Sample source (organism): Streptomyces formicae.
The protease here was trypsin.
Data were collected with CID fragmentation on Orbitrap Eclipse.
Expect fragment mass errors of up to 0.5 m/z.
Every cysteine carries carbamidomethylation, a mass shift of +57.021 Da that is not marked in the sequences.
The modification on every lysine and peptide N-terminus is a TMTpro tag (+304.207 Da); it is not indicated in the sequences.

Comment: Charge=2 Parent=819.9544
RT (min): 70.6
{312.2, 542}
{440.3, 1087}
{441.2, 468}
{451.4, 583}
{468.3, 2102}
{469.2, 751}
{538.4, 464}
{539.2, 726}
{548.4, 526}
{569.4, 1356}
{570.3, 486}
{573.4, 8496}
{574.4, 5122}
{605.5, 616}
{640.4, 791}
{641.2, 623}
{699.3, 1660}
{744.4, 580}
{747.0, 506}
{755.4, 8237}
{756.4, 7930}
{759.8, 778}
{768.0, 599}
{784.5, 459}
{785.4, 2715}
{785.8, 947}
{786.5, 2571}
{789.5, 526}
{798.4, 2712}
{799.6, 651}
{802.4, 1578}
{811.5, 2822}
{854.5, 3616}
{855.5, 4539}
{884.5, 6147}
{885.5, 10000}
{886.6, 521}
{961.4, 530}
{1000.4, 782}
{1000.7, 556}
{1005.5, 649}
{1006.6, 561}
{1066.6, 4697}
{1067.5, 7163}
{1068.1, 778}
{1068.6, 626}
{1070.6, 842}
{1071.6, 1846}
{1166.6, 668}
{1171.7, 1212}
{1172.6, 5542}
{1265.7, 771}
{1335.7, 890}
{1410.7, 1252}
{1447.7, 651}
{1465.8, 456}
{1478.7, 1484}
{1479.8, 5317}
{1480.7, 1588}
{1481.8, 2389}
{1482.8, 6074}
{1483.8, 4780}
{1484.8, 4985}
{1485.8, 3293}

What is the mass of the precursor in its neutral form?
1637.894 Da. Working: subtract the proton mass 1.00728 from the m/z, then multiply by 2.

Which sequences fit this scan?
YTADVPDVVTVR
P(correct): 0.99

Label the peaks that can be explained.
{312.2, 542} ?
{440.3, 1087} a1
{441.2, 468} ?
{451.4, 583} ?
{468.3, 2102} b1
{469.2, 751} b1 13C
{538.4, 464} ?
{539.2, 726} ?
{548.4, 526} ?
{569.4, 1356} b2
{570.3, 486} b2 13C
{573.4, 8496} y5
{574.4, 5122} ?
{605.5, 616} ?
{640.4, 791} b3
{641.2, 623} ?
{699.3, 1660} ?
{744.4, 580} ?
{747.0, 506} ?
{755.4, 8237} b4
{756.4, 7930} ?
{759.8, 778} ?
{768.0, 599} ?
{784.5, 459} ?
{785.4, 2715} y7
{785.8, 947} ?
{786.5, 2571} ?
{789.5, 526} ?
{798.4, 2712} ?
{799.6, 651} ?
{802.4, 1578} ?
{811.5, 2822} ?
{854.5, 3616} b5
{855.5, 4539} ?
{884.5, 6147} y8
{885.5, 10000} ?
{886.6, 521} ?
{961.4, 530} ?
{1000.4, 782} ?
{1000.7, 556} ?
{1005.5, 649} ?
{1006.6, 561} ?
{1066.6, 4697} b7
{1067.5, 7163} ?
{1068.1, 778} ?
{1068.6, 626} ?
{1070.6, 842} y10
{1071.6, 1846} ?
{1166.6, 668} ?
{1171.7, 1212} y11
{1172.6, 5542} ?
{1265.7, 771} ?
{1335.7, 890} ?
{1410.7, 1252} ?
{1447.7, 651} b11-17
{1465.8, 456} ?
{1478.7, 1484} ?
{1479.8, 5317} ?
{1480.7, 1588} ?
{1481.8, 2389} ?
{1482.8, 6074} ?
{1483.8, 4780} ?
{1484.8, 4985} ?
{1485.8, 3293} ?

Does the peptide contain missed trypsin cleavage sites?
None.

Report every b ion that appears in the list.
b1, b2, b3, b4, b5 and b7.

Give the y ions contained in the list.
y5, y7, y8, y10 and y11.